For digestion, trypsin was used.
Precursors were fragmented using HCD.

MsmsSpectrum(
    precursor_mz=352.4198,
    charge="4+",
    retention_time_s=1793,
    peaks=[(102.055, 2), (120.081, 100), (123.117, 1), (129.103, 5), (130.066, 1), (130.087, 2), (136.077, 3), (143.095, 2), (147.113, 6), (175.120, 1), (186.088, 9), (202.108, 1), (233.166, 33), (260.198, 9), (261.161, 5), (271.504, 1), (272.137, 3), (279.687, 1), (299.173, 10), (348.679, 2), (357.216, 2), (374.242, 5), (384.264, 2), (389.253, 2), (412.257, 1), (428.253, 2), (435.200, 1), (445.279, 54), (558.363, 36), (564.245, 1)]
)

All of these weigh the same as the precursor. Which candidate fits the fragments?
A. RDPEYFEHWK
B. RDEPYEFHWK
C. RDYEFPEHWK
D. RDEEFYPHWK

C, i.e. RDYEFPEHWK.

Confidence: very strong, 99%
Ions assigned:
y1 147.113
y5^2 348.679
b2 272.137
b3 435.200
b4 564.245
y1-18 129.103
y1-17 130.087
E immonium 102.055
F immonium 120.081
Y immonium 136.077